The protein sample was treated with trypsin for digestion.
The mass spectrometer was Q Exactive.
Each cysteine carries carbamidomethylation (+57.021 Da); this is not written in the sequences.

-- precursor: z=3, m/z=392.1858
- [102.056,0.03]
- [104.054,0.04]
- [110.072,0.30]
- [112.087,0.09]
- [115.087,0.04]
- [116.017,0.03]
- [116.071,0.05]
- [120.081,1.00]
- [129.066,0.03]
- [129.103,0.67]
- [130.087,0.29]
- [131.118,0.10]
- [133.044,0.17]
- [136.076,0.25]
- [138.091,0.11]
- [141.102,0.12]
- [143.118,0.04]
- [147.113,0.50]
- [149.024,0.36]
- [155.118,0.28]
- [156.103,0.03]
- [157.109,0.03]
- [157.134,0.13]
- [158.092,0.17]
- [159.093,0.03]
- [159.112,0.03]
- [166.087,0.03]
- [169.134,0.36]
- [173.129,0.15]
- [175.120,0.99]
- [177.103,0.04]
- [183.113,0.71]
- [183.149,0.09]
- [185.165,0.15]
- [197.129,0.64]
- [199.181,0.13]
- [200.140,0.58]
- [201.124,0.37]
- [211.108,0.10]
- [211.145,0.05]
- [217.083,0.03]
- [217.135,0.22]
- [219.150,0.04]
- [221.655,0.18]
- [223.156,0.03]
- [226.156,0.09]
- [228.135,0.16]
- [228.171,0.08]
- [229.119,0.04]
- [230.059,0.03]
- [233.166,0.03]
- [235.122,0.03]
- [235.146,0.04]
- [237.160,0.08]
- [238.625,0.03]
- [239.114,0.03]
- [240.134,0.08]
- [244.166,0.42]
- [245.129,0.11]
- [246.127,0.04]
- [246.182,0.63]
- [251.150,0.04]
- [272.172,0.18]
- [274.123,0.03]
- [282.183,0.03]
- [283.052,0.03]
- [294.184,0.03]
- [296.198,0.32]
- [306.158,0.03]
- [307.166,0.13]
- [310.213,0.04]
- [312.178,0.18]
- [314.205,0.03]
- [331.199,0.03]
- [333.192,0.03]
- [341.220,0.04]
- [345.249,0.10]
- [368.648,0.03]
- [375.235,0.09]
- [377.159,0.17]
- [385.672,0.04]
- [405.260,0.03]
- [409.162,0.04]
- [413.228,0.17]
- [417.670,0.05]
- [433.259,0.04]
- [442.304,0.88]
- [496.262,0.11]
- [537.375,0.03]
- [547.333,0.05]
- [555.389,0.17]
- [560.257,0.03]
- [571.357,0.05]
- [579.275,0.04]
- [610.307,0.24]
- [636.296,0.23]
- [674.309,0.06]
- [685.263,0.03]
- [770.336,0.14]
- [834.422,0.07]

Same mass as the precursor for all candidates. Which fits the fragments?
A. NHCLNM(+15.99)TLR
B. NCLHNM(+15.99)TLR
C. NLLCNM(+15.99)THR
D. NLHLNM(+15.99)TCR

Answer C: NLLCNM(+15.99)THR. In terms of matched b and y ions, the counts are 1 for A, 1 for B, 8 for C and 2 for D.

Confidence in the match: 0.99
What each peak is:
y1 175.120
y2 312.178
y3 413.228
y4 560.257
y5 674.309
y6++ 417.670
b2 228.135
b3 341.220
y1-H2O 157.109
y1-NH3 158.092
y4-CH4SO 496.262
y5-CH4SO 610.307
y6-CH4SO 770.336
y6-CH4SO++ 385.672
y6-NH3++ 409.162
b2-NH3 211.108
a2 200.140
immonium M 104.054
immonium H 110.072
immonium R-NH3 112.087
immonium C(cam) 133.044